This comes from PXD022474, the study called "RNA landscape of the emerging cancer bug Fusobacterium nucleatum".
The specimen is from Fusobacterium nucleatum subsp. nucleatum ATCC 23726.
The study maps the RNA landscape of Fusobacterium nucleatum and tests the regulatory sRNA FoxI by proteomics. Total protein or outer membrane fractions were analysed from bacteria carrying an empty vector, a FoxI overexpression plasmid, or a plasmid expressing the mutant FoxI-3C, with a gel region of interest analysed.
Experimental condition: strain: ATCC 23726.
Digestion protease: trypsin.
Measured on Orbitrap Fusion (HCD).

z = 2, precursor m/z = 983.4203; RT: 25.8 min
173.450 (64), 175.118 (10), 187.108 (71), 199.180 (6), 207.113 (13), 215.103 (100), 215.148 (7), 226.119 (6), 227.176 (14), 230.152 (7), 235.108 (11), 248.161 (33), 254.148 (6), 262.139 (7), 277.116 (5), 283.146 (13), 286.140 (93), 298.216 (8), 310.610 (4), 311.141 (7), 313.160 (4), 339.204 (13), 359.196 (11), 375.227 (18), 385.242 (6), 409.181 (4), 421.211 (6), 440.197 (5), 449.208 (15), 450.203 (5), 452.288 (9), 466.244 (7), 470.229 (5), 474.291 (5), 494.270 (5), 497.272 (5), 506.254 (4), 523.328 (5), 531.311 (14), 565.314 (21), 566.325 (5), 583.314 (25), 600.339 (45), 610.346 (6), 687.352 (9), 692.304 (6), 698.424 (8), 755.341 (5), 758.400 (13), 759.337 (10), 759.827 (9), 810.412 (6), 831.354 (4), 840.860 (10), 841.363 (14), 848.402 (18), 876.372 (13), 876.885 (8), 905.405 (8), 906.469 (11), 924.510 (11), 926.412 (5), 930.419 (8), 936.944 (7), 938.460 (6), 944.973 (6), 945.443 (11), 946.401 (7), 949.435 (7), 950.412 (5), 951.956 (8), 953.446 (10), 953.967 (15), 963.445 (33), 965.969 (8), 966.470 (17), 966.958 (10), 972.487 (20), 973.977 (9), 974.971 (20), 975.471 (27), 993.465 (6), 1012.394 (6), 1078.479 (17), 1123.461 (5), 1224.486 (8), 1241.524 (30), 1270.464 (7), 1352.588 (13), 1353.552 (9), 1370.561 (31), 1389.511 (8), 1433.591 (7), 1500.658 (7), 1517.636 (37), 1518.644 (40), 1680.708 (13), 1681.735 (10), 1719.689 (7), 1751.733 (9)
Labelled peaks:
- y2 +TK, 248.161
- y4 +EE, 506.254
- y6 +GE, 692.304
- y7 +R, 848.402
- y8 +D, 963.445
- y9 +D, 1078.479
- y10 +Y, 1241.524
- y11 +E, 1370.561
- y12 +F, 1517.636
- y12²⁺, 759.337
- y13 +Y, 1680.708
- y13²⁺, 840.860
- y14 +A, 1751.733
- y14²⁺, 876.372
- b2 +DV, 215.103
- b3 +A, 286.140
- b4 +Y, 449.208
- y2-H2O, 230.152
- y3-H2O, 359.196
- y8-H2O, 945.443
- y8-NH3, 946.401
- y10-NH3, 1224.486
- y11-NH3, 1353.552
- a2, 187.108
- a4, 421.211
- internal-AY-CO, 207.113
- internal-AY, 235.108
- internal-YF-CO, 283.146
- internal-YF, 311.141
- y13²⁺ isotope, 841.363
- y12 isotope, 1518.644
Peptide: DVAYFEYDDRGEEETK
Assignment confidence: 99%
Molecular formula: C85H120N20O34 | Precursor error: -0.8 ppm | Share of listed intensity explained: 50% | Source protein: Aminotransferase (HMPREF0397_0747, D5RC12) | Organism: Fusobacterium nucleatum | Observed mass: 1964.826 Da